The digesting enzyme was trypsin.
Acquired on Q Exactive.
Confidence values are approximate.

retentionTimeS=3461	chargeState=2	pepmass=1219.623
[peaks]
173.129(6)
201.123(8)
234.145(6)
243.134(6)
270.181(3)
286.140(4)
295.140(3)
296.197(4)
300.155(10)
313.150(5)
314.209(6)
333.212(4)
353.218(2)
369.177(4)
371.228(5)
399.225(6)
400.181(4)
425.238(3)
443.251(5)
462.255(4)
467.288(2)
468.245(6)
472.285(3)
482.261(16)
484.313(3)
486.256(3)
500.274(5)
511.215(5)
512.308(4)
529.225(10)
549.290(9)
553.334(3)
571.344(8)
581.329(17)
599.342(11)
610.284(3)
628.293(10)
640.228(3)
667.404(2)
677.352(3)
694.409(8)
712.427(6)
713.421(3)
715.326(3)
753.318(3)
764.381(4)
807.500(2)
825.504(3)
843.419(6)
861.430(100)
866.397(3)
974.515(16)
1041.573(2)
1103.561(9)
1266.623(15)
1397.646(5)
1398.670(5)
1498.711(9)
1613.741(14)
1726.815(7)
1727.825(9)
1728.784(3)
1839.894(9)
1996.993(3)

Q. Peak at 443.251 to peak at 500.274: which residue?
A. The residue matching the gap of 57.023 is glycine (G), residue mass 57.021.

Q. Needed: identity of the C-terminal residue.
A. Lysine (K)

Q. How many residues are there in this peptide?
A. 22 amino acid residues.

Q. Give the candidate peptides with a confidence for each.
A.
#1 SILEGVLLDTMYEIPSQSEVSK 99%

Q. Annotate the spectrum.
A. 861.430 -> y8 | 581.329 -> b6-18 | 974.515 -> y9 | 482.261 -> b5-18 | 1266.623 -> y11 | 1613.741 -> y14 | 599.342 -> b6 | 529.225 -> int(PSQSE) | 628.293 -> int(PSQSEV) | 300.155 -> int(LEG) | 1727.825 -> y15 13C | 549.290 -> y5 | 1839.894 -> y16 | 1103.561 -> y10 | 1498.711 -> y13 | 694.409 -> b7-18 | 571.344 -> a6 | 201.123 -> b2 | 1726.815 -> y15 | 843.419 -> y8-18 | 712.427 -> b7 | 243.134 -> int(LE) | 173.129 -> a2 | 399.225 -> int(LEGV) | 234.145 -> y2 | 314.209 -> b3 | 313.150 -> int(PSQ) | 500.274 -> b5 | 443.251 -> b4 | 1397.646 -> y12 | 333.212 -> y3 | 462.255 -> y4 | 296.197 -> b3-18 | 400.181 -> int(PSQS) | 764.381 -> y7 | 286.140 -> int(EGV) | 425.238 -> b4-18 | 270.181 -> int(GVL) | 825.504 -> b8 | 677.352 -> y6 | 295.140 -> int(PSQ-18) | 1041.573 -> b10 | 807.500 -> b8-18